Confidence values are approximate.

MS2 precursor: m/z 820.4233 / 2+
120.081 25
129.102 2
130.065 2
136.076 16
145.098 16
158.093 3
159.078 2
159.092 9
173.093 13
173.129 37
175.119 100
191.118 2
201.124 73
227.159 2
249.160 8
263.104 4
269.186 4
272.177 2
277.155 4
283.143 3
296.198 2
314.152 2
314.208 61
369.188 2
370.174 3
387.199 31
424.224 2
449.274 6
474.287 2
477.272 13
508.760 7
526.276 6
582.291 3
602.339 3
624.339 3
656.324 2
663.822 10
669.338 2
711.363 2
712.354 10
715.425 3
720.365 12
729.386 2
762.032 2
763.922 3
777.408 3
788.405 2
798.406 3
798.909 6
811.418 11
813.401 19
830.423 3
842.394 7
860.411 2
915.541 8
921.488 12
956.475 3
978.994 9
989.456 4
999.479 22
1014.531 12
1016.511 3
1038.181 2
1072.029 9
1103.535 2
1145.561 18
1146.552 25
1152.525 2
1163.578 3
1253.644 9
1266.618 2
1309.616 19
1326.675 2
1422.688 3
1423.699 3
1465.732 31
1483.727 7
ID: SLLYFWTWRPDR, 99%
Chemical formula: C80H110N20O18
Mass error: +0.8 ppm
Matched intensity: 78%
Cleavages seen: 8 of 11
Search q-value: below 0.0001
Protein: Signal peptidase I (Pden_0420, A1AZ40)
Protein positions: 246-257
Species: Paracoccus denitrificans
Observed mass: 1638.832 Da
Order taken from the database: S1-L2, W8-R9, P10-D11
Ions assigned: 175.119 y1, 387.199 y3, 729.386 y5, 830.423 y6, 1016.511 y7, 508.760 y7++, 1163.578 y8, 582.291 y8++, 663.822 y9++, 720.365 y10++, 201.124 b2, 314.208 b3, 477.272 b4, 624.339 b5, 1253.644 b9, 1465.732 b11, 158.093 y1-NH3, 369.188 y3-H2O, 370.174 y3-NH3, 526.276 y4-NH3, 711.363 y5-H2O, 712.354 y5-NH3, 813.401 y6-NH3, 999.479 y7-NH3, 1145.561 y8-H2O, 1146.552 y8-NH3, 1309.616 y9-NH3, 1422.688 y10-NH3, 296.198 b3-H2O, 173.129 a2, 449.274 a4, 811.418 prec-H2O++, 249.160 internal LY-CO, 277.155 internal LY, 424.224 internal LYF, 120.081 immonium F, 136.076 immonium Y, 159.092 immonium W, 1423.699 y10-NH3 isotope

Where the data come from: The sample was prepared from Paracoccus denitrificans PD1222. The peptides result from digestion with trypsin. Which instrument? Q Exactive.